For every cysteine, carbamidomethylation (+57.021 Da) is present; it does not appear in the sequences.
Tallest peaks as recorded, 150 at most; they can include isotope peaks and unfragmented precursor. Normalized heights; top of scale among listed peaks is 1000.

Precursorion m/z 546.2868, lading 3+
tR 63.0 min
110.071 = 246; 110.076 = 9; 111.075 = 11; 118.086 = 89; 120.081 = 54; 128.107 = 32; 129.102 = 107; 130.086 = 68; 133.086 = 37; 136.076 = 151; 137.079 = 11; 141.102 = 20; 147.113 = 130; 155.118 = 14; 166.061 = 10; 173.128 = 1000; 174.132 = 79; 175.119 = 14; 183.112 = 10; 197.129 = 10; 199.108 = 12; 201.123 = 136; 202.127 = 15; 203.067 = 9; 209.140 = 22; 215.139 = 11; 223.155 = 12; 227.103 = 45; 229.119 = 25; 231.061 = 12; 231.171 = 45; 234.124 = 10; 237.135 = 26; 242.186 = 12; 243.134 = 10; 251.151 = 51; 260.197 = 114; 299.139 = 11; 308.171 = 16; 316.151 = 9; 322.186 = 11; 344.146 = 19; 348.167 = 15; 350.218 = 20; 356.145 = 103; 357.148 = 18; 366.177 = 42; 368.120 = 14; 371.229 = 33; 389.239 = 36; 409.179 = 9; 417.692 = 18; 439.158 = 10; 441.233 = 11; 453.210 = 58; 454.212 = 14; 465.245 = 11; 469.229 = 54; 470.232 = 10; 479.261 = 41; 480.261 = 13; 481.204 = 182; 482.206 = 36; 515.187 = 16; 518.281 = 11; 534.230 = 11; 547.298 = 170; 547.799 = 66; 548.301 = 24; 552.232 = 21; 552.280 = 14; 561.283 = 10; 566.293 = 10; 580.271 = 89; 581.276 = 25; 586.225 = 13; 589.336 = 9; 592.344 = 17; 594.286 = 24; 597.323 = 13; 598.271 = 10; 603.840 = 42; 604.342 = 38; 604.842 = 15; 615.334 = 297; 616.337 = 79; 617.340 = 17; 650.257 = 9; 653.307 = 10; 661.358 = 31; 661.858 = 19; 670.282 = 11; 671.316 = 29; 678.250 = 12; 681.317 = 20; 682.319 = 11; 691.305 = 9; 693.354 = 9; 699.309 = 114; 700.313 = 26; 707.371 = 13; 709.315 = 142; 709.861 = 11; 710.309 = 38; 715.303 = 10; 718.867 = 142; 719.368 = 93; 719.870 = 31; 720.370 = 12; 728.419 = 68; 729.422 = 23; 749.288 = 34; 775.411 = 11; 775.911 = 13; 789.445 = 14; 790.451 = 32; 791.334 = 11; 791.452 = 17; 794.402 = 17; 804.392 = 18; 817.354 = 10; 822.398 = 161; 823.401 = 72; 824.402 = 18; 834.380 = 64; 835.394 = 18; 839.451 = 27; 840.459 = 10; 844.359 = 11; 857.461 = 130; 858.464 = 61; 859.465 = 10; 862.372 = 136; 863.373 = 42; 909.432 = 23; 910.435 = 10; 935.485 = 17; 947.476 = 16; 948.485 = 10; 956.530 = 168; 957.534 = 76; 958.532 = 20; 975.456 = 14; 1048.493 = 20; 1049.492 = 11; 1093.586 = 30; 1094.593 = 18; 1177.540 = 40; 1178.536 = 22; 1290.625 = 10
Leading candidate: SLN(deam)DLHVEIPEELK
How sure: very high, 98%
Mods: deamidation on N3; Molecular formula: C72H117N17O26; Theoretical neutral mass: 1635.8356 Da; Bonds covered: 13 of 13; Measured neutral mass: 1635.839 Da
Labelled peaks:
110.071	immonium H
111.075	immonium H isotope
129.102	y1-H2O
130.086	y1-NH3
147.113	y1
173.128	a2
174.132	a2 isotope
183.112	b2-H2O
199.108	int PE-CO
201.123	b2
202.127	b2 isotope
203.067	int N(deam)D-CO
209.140	int HV-CO
215.139	int EI-CO
223.155	int LH-CO
227.103	int PE
229.119	int LN(deam)
231.061	int N(deam)D
237.135	int HV
242.186	y2-H2O
243.134	int EI
251.151	int LH
260.197	y2
308.171	y5++
316.151	b3
344.146	int LN(deam)D
350.218	int LHV
356.145	int PEE
357.148	int PEE isotope
366.177	int DLH
371.229	y3-H2O
389.239	y3
465.245	int DLHV
469.229	int EIPE
470.232	int EIPE isotope
479.261	int LHVE
480.261	int LHVE isotope
481.204	int N(deam)DLH
482.206	int N(deam)DLH isotope
518.281	y4
597.323	y5-H2O
603.840	y10++
604.342	y10++ isotope
604.842	y10++ 2nd isotope
615.334	y5
616.337	y5 isotope
617.340	y5 2nd isotope
661.358	y11++
661.858	y11++ isotope
681.317	b6
682.319	b6 isotope
709.861	y12-H2O++
718.867	y12++
719.368	y12++ isotope
719.870	y12++ 2nd isotope
720.370	y12++ 3rd isotope
728.419	y6
729.422	y6 isotope
775.411	y13++
775.911	y13++ isotope
839.451	y7-H2O
840.459	y7-H2O isotope
857.461	y7
858.464	y7 isotope
859.465	y7 2nd isotope
909.432	b8
910.435	b8 isotope
956.530	y8
957.534	y8 isotope
958.532	y8 2nd isotope
1093.586	y9
1094.593	y9 isotope

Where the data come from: For digestion, trypsin was used. Instrument used: Orbitrap Exploris 480. Fragmentation used: HCD.